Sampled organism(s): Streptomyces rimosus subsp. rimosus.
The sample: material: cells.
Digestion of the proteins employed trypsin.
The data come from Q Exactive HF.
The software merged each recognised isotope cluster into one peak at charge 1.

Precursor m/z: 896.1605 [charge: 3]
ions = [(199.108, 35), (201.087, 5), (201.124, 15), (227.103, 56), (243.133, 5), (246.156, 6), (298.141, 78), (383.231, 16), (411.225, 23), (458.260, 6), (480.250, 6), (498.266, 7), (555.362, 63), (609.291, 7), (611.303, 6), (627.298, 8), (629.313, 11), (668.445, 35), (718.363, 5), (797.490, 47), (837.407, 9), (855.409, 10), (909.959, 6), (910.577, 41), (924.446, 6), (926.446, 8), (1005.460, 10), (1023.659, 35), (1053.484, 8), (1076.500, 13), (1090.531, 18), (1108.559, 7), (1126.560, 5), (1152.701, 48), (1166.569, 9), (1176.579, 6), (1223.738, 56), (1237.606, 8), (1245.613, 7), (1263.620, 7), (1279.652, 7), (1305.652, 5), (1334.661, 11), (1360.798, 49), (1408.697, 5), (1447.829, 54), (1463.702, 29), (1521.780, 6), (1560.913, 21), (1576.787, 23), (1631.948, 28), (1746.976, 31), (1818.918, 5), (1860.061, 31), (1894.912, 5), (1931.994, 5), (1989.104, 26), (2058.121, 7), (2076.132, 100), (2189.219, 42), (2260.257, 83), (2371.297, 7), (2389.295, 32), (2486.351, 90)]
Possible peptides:
  TVPEALSELDALSHAELLELPIVAR	0.99
Error: +0.3 ppm; Intensity explained: 81%; Backbone bonds with an ion: 20 of 24; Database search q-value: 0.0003; From protein: DNA integrity scanning protein DisA (disA, A0ABY3Z5Z6); Order taken from the database: T1-V2, P21-V23, A24-R25
Peak annotations:
2076.132	y19
2486.351	y23
2260.257	y21
298.141	PEA internal
555.362	y5
1223.738	y11
227.103	PE internal
1447.829	y13
1360.798	y12
1152.701	y10
797.490	y7
2189.219	y20
910.577	y8
199.108	PE-CO internal
1023.659	y9
668.445	y6
2389.295	y22
1860.061	y17
1746.976	y16
1631.948	y15
1989.104	y18
411.225	PEAL internal
1560.913	y14
201.124	b2
627.298	PEALSE internal
2058.121	y19-H2O
1108.559	b11-H2O
2371.297	y22-H2O
480.250	b5-H2O
246.156	y2
1126.560	b11
243.133	EL internal
201.087	EA internal